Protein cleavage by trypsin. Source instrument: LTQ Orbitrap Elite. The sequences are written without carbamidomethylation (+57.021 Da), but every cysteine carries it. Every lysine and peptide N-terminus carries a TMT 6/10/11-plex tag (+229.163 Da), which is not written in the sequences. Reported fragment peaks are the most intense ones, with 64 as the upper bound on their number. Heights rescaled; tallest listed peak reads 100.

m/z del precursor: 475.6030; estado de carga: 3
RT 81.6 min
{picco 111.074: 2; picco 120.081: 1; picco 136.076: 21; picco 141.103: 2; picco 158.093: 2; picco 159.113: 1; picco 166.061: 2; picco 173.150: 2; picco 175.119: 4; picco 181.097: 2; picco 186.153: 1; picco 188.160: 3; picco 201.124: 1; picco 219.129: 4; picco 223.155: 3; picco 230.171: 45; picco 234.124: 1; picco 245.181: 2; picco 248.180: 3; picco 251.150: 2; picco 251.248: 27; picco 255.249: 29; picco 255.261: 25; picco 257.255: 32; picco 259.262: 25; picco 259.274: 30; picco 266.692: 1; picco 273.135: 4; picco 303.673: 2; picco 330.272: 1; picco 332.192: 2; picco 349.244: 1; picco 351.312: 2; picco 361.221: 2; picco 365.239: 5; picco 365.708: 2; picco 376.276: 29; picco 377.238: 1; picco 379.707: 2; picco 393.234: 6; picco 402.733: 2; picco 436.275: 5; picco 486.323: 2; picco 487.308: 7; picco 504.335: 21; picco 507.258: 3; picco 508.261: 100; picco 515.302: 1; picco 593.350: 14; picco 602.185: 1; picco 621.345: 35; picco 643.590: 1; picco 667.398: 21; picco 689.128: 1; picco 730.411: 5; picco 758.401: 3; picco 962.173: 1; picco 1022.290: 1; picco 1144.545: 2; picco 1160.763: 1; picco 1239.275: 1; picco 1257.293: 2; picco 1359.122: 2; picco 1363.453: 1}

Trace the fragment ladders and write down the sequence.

Precursor record: m/z 475.6030 | charge 3+ | neutral mass 1423.787 Da.

Stepping through the y ions from the C-terminus, beginning from water plus a proton (19.018):
y1 376.276: +357.258 = K(+229.16)
y2 504.335: +128.059 = Q
y3 667.398: +163.063 = Y
Mass difference, last y ion to MH+: 757.40 = a gap, left open

Start at 1.007 (a proton) and follow the b series from the N-terminus:
b1 393.234: +392.227 = Y with the terminal +229.16
b2 508.261: +115.027 = D
b3 621.345: +113.084 = L/I
b4 758.401: +137.056 = H
Final b -> MH+ less water: 648.38 = a gap, left open

The spectrum is assigned to YDLHYQK, calculated mass 1423.787 Da. The ladders do not distinguish L from I.

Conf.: firm
Assignments: imm Y (136.08), internal LH-CO (223.16), tag ion (230.17), internal LH (251.15), a1 (365.24), y1 (376.28), b4^2 (379.71), b1 (393.23), y4^2 (402.73), y2-H2O (486.32), y2-NH3 (487.31), y2 (504.34), b2 (508.26), a3 (593.35), b3 (621.35), y3 (667.40), a4 (730.41), b4 (758.40)